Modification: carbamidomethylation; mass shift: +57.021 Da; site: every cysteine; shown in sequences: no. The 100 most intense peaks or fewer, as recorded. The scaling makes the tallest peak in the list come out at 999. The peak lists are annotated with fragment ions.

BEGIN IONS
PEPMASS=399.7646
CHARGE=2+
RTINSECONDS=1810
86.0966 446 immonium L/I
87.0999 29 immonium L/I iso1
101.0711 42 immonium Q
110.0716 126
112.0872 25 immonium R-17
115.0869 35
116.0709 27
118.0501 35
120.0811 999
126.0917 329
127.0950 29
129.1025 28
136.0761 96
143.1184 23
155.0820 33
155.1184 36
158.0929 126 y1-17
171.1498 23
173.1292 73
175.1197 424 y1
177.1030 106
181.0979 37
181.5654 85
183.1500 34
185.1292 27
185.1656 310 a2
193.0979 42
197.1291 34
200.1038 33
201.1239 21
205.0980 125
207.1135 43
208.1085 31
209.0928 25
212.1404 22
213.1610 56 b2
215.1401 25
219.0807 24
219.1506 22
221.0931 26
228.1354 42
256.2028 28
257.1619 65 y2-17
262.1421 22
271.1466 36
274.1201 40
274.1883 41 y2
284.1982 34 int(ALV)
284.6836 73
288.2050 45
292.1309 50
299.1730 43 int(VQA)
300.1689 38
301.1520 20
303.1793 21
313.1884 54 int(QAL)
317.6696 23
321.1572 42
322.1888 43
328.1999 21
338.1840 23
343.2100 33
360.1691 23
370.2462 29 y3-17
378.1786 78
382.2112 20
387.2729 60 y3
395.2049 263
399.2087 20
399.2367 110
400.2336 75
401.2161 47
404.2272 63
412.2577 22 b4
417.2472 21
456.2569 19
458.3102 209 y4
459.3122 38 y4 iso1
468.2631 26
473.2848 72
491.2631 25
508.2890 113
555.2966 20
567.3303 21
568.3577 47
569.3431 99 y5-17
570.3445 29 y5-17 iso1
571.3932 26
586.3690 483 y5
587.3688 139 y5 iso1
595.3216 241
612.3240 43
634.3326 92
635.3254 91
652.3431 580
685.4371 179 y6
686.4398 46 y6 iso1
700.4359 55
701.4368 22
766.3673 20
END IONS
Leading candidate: IVQALVR - firm
Modified residues: none; Theoretical neutral mass: 797.5123 Da; Error: +2.9 ppm; Matched intensity: 36%; Cleavages seen: 6 of 6; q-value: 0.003; Protein match: Serine/threonine-protein kinase TOR2 (TOR2, P32600); Protein positions: 1123-1129; Neutral mass: 797.515 Da; Stretches of unproven order: none

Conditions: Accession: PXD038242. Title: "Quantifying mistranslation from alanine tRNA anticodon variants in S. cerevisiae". Organism: Saccharomyces cerevisiae. The study measures how much alanine is wrongly incorporated into yeast proteins when cells express one of 57 alanine tRNAs with altered anticodons. Each strain carries a single-copy plasmid with one tRNA variant under doxycycline induction, and the proteome is analysed by LC-MS/MS to detect substitutions of the codon-specified amino acid by alanine. The peptides result from digestion with trypsin. Instrument: Orbitrap Eclipse, HCD.